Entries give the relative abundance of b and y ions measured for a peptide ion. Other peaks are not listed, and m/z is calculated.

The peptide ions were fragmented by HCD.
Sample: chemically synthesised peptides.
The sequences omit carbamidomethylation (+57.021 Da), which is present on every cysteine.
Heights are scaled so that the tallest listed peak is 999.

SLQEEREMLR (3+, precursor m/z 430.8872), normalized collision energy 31
175.119 140 y1+
201.123 60 b2+
288.203 40 y2+
329.182 10 b3+
352.697 70 y5++
417.219 160 y6++
419.243 40 y3+
481.740 210 y7++
545.769 999 y8++
548.286 50 y4+
602.311 130 y9++

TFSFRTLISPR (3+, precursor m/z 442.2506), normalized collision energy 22
249.123 80 b2+
359.204 20 y3+
472.288 30 y4+
495.298 40 y8++
538.814 999 y9++
612.348 110 y10++

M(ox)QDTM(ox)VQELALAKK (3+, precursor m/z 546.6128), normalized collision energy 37
147.113 759 y1+
275.208 639 y2+
276.101 300 b2+
346.245 629 y3+
391.128 270 b3+
459.329 579 y4+
492.176 579 b4+
530.366 999 y5+
624.355 100 y11++
639.211 819 b5+
643.450 659 y6+
738.280 200 b6+
772.493 619 y7+
900.551 220 y8+
995.381 70 b8+
999.620 80 y9+

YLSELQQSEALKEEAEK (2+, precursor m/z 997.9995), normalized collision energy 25
147.113 80 y1+
276.155 110 y2+
277.155 120 b2+
347.193 200 y3+
476.235 170 y4+
493.229 170 b4+
605.278 210 y5+
606.313 120 b5+
695.346 90 y12++
733.373 370 y6+
734.372 230 b6+
751.888 310 y13++
816.410 170 y14++
846.457 170 y7+
859.926 999 y15++
860.425 529 b15++
862.430 130 b7+
916.468 120 y16++
917.494 280 y8+
924.947 140 b16++
1046.536 210 y9+
1133.568 500 y10+
1149.542 90 b10+
1261.627 340 y11+
1262.626 220 b11+
1389.686 330 y12+
1390.721 230 b12+
1502.770 160 y13+
1519.764 110 b13+
1648.807 120 b14+
1718.844 120 y15+
1719.844 90 b15+
1848.886 140 b16+

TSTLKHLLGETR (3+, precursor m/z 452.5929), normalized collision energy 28
175.119 130 y1+
189.087 270 b2+
276.167 400 y2+
288.161 30 y5++
334.690 70 b6++
344.703 30 y6++
391.232 110 b7++
403.219 40 b4+
405.209 60 y3+
413.233 330 y7++
447.774 80 b8++
462.231 999 y4+
477.280 270 y8++
531.314 30 b5+
533.822 260 y9++
540.806 30 b10++
575.315 839 y5+
584.346 989 y10++
627.862 689 y11++
668.373 120 b6+
688.399 310 y6+
781.457 110 b7+
825.458 370 y7+
953.553 50 y8+

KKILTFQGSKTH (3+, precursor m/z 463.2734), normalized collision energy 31
129.102 799 b2++
156.077 979 y1+
236.629 40 y4++
242.186 40 b4++
257.124 280 y2+
257.197 120 b2+
265.140 130 y5++
329.169 100 y6++
366.244 120 b6++
370.281 90 b3+
402.704 100 y7++
430.274 60 b7++
453.227 130 y8++
472.251 110 y4+
483.365 80 b4+
509.769 140 y9++
529.273 999 y5+
566.311 200 y10++
584.413 150 b5+
630.359 340 y11++
657.331 200 y6+
731.481 160 b6+
804.400 140 y7+
905.448 160 y8+
1018.532 50 y9+

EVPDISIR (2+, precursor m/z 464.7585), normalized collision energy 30
175.119 60 y1+
229.118 70 b2+
288.203 20 y2+
326.171 30 b3+
350.703 999 y6++
375.235 160 y3+
488.319 380 y4+
603.346 370 y5+
700.399 739 y6+

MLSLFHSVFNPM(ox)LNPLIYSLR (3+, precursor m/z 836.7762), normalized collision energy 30
175.119 60 y1+
245.132 40 b2+
288.203 10 y2+
332.164 30 b3+
375.235 80 y3+
431.263 120 y7++
538.298 210 y4+
588.797 90 b10++
592.316 10 b5+
618.344 10 y10++
637.324 110 b11++
651.382 190 y5+
666.871 220 y11++
710.841 50 b12++
729.375 70 b6+
764.466 80 y6+
816.407 90 b7+
861.519 999 y7+
915.476 110 b8+
975.562 400 y8+
1062.544 130 b9+
1088.646 260 y9+
1176.587 420 b10+
1235.682 20 y10+
1332.734 40 y11+

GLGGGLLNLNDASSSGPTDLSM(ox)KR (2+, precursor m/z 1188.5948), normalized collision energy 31
171.113 48 b2+
175.119 666 y1+
228.134 262 b3+
285.156 357 b4+
303.214 238 y2+
342.177 357 b5+
450.249 190 y3+
455.261 738 b6+
537.281 380 y4+
568.345 428 b7+
650.365 999 y5+
676.827 48 y13++
682.388 262 b8+
765.392 190 y6+
791.362 48 y15++
795.472 333 b9+
847.904 95 y16++
866.440 48 y7+
904.926 214 y17++
909.515 71 b10+
961.468 238 y18++
963.493 333 y8+
1018.010 71 y19++
1020.514 547 y9+
1024.542 214 b11+
1046.521 95 y20++
1075.031 71 y21++
1095.579 143 b12+
1103.542 333 y22++
1107.546 357 y10+
1160.084 24 y23++
1182.611 48 b13+
1194.578 404 y11+
1281.610 500 y12+
1352.647 619 y13+
1356.675 24 b15+
1467.674 285 y14+
1581.717 452 y15+
1694.801 214 y16+
1726.824 71 b19+
1808.844 214 y17+
1921.928 71 y18+

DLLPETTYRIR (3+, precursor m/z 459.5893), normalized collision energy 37
175.119 191 y1+
229.118 303 b2+
288.203 45 y2+
304.187 11 y4++
354.711 22 y5++
405.235 247 y6++
444.304 11 y3+
469.756 168 y7++
518.283 999 y8++
574.825 146 y9++
607.367 22 y4+
708.415 34 y5+
809.463 67 y6+
938.505 56 y7+